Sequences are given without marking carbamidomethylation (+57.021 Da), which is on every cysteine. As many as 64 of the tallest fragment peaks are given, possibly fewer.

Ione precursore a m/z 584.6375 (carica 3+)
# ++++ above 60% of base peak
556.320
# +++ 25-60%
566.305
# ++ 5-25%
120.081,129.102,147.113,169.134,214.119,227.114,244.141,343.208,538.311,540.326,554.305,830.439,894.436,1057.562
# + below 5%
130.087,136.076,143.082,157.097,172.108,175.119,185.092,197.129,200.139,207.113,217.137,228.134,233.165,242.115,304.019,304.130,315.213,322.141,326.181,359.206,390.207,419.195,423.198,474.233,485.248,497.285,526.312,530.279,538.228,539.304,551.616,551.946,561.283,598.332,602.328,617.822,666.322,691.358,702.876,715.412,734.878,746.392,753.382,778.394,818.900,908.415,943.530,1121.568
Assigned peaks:
y(1)	175.119
y(3)	423.198
y(4)	538.228
y(5)	666.322
y(6)²⁺	390.207
y(7)	894.436
y(9)	1121.568
y(9)²⁺	561.283
y(10)²⁺	617.822
y(11)²⁺	691.358
y(12)²⁺	734.878
y(13)²⁺	778.394
y(14)³⁺	551.616
b(2)	197.129
y(3)-CH4SO	359.206
y(4)-CH4SO	474.233
y(5)-CH4SO	602.328
y(6)-CH4SO	715.412
y(7)-CH4SO	830.439
y(9)-CH4SO	1057.562
y(12)-CH4SO²⁺	702.876
y(13)-CH4SO²⁺	746.392
a(2)	169.134
Imm-F	120.081
y(14)³⁺+i	551.946
Suggested sequence: VPSSFINIDIKDTM(ox)R
Probability: 99%
PTMs: oxidation on M14
Elemental formula: C76H126N20O25S
Theoretical neutral mass: 1750.8924 Da
Precursor mass error: -1.0 ppm
Cleavages seen: 12 of 14
Source protein: Disulphide isomerase (HCBAA847_2339, A0AAI8QI83)
Residues: 211-225
Observed mass: 1750.891 Da
Residues whose order the peaks leave open: N7-I8, T13-M14

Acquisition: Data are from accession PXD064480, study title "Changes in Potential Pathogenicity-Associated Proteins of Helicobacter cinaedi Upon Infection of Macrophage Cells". This one is from Helicobacter cinaedi CCUG 18818 = ATCC BAA-847. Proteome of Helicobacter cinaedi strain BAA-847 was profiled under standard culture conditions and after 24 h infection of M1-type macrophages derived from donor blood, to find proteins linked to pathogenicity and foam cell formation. Sample conditions: strain: ATCC BAA-847. Proteins were digested with trypsin. Instrument = Q Exactive HF.